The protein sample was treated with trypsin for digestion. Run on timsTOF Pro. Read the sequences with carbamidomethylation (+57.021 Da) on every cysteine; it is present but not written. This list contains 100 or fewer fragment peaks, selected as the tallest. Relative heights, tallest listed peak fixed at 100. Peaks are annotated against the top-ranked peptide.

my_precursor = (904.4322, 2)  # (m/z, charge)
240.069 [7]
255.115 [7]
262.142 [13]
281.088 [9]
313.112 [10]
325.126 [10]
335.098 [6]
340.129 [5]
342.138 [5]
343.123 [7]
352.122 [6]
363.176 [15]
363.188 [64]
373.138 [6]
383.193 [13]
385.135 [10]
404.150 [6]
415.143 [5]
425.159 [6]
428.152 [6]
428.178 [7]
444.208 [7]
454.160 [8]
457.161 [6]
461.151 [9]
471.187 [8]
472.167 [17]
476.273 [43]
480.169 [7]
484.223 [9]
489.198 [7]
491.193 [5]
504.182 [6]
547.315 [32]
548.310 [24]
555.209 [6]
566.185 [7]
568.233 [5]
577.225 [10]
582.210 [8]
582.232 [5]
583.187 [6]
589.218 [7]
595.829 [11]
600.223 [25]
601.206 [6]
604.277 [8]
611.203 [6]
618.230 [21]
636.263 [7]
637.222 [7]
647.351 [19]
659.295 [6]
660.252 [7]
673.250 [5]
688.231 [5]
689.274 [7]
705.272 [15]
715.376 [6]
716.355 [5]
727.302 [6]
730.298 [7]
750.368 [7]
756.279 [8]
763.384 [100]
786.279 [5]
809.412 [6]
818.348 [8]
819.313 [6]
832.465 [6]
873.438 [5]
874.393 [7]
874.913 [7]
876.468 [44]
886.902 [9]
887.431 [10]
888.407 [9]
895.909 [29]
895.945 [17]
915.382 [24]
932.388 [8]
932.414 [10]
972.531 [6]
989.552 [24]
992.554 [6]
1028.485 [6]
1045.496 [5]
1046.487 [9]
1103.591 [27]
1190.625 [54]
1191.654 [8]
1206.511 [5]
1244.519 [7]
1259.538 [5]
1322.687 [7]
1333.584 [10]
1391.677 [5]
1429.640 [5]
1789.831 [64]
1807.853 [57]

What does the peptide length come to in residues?
17 residues.

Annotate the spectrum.
262.14 y2 +N[Deamidated]K, 363.19 y3 +T, 476.27 y4 +I, 547.32 y5 +A, 763.38 y7 +DT, 876.47 y8 +I, 989.55 y9 +L, 1103.59 y10 +N, 1190.63 y11 +S, 489.20 b5, 618.23 b6 +E, 705.27 b7 +S, 819.31 b8 +N, 932.39 b9 +L, 1045.50 b10 +I, 972.53 y9-NH3, 809.41 y15-H2O 2+, 471.19 b5-H2O, 472.17 b5-NH3, 600.22 b6-H2O, 601.21 b6-NH3, 688.23 b7-NH3, 915.38 b9-NH3, 1244.52 b12-NH3, 895.91 p-NH3 2+, 1807.85 p, 444.21 ESNL internal

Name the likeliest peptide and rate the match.
GDTNTESNLIDTAITN[Deamidated]K - 85%; alternatively something unlisted - 15%

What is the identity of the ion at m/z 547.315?
Peak m/z 547.315 -> y5: the last 5 residues (AITNK), charge 1+.

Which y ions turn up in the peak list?
y2, y3, y4, y5, y7, y8, y9, y10 and y11.

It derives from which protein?
RbsB-2, ribose ABC transporter, periplasmic D-ribose-binding protein (rbsB-2, Q578Y0), residues 66 to 82.

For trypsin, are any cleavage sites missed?
It has none.